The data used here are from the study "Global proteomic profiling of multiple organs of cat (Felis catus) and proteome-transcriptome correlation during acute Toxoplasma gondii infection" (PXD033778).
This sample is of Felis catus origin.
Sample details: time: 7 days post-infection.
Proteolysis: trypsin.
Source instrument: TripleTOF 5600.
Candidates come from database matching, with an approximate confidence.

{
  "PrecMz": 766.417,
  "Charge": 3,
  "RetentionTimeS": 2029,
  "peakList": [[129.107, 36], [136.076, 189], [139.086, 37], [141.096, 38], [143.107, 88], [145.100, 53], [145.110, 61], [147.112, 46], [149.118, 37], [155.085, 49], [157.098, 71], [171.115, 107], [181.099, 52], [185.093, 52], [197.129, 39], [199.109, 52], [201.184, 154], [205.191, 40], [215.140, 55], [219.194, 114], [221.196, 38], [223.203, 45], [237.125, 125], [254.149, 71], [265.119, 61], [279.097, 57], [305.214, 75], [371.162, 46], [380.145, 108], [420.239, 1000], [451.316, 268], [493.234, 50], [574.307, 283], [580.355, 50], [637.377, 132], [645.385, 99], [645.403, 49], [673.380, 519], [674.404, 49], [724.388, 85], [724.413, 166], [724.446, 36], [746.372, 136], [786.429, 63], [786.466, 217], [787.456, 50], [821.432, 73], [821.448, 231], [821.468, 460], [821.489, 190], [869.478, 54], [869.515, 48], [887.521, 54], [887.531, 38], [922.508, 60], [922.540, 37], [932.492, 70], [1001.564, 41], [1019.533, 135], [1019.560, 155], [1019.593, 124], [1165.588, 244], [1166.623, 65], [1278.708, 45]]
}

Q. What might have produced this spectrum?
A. [iTRAQ8plex]-DPGVITYDLPTPSGEK[iTRAQ8plex] 0.99

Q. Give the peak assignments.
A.
420.239	b1
673.380	b4
821.468	y5
574.307	b3
451.316	y1
1165.588	b8
786.466	b5
136.076	immonium Y
724.413	y4
1019.560	y7
637.377	y3
380.145	internal TYD
645.385	a4
305.214	whole tag
254.149	internal PGV
157.098	internal GV
265.119	internal TY
922.508	y6
279.097	internal YD
215.140	internal IT
887.521	b6
199.109	internal PT
185.093	internal PS
580.355	y2
869.515	b6-H2O
1278.708	b9
1001.564	y7-H2O
197.129	internal IT-H2O

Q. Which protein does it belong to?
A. Valine--tRNA ligase (VARS1, A0ABI7Y7N7), residues 275 to 290.

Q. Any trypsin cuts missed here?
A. The peptide contains none.